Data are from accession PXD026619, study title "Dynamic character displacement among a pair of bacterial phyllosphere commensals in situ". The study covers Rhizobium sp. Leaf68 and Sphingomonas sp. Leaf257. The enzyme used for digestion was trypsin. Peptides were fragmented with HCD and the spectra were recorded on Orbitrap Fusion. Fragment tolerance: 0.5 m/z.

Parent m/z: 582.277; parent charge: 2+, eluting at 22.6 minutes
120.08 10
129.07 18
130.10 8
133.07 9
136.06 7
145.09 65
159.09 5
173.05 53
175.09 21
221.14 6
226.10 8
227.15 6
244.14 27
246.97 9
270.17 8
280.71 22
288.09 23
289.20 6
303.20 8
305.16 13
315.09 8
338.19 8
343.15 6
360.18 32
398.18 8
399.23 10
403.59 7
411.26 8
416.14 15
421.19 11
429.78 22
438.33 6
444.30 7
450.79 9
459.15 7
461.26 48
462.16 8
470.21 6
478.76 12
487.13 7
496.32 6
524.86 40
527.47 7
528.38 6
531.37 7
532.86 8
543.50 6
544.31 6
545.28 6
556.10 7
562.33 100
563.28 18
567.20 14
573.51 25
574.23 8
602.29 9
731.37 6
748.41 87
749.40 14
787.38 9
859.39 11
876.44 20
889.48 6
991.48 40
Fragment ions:
a2: 145.09
W immonium: 159.09
b2: 173.05
y1: 175.09
b3-H2O: 270.17
b3: 288.09
y2: 303.20
y3-NH3: 343.15
y3: 360.18
b4-H2O: 398.18
b4-NH3: 399.23
b4: 416.14
y7-H2O++: 429.78
y4-NH3: 444.30
y4: 461.26
y4 M+1: 462.16
y8++: 496.32
y5-NH3: 545.28
y5: 562.33
y5 M+1: 563.28
prec-H2O++: 573.51
b5: 602.29
y6-NH3: 731.37
y6: 748.41
y6 M+1: 749.40
b7-NH3: 787.38
y7-NH3: 859.39
y7: 876.44
y8: 991.48
Leading candidate: TADQWTTGQR, probability 99%
Intensity explained: 66%
Bonds covered: 8 of 9
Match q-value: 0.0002
Precursor neutral mass: 1162.539 Da